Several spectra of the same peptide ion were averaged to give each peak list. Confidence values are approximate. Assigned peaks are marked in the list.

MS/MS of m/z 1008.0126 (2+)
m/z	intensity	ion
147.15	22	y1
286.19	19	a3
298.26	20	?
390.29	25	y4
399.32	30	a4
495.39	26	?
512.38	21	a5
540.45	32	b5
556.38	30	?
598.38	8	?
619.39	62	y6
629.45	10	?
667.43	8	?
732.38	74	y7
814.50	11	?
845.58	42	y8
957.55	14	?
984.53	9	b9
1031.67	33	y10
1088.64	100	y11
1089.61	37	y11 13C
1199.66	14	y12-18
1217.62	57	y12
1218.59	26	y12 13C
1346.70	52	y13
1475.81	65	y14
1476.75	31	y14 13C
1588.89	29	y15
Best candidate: LAELLEEEGADIIQTEGGK
Estimated confidence: almost certain
Could also be: n/a
Formula: C86H143N21O34
Matched intensity: 86%
Cleavages seen: 11 of 18
Residues whose order the peaks leave open: L1-L4, A10-D11, Q14-T15, E16-G18

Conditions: The sample was sourced from Zea mays. Tandem mass spectra were obtained by HCD. Fragments were measured at unit resolution, so match them within 0.5 m/z.